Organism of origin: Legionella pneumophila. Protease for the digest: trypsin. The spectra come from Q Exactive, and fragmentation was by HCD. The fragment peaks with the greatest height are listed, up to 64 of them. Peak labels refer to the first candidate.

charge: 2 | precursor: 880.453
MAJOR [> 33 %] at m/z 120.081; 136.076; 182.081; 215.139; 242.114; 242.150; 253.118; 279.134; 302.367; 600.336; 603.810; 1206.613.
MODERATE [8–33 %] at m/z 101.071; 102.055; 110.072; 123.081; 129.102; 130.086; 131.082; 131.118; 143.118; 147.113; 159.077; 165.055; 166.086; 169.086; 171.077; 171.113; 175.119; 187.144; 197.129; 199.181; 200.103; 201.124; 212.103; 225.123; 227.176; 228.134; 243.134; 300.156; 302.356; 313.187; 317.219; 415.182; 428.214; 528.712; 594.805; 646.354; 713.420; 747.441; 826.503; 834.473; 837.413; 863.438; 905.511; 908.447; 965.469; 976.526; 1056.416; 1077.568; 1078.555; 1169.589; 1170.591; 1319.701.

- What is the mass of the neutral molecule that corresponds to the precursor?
  The m/z less the proton mass (1.00728), all multiplied by 2, is 1758.891 Da.

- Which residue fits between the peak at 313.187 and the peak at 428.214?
  The gap equals 115.027 and corresponds to aspartate (D), which has a residue mass of 115.027.

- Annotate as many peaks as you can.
  - y_1 +Y, 182.081
- y_2 +A, 253.118
- b_2 +LQ, 242.150
- b_3 +A, 313.187
- b_4 +D, 428.214
- b_8, 863.438
- b_9 +I, 976.526
- b_10 +T, 1077.568
- b_11 +E, 1206.613
- b_11++, 603.810
- b_12 +L, 1319.701
- b_2-NH3, 225.123
- b_11-H2O++, 594.805
- internal-ADL, 300.156
- Imm-Q, 101.071
- Imm-E, 102.055
- Imm-H, 110.072
- Imm-Y, 136.076

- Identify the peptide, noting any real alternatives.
  LQADLANHITELTSAY (0.90)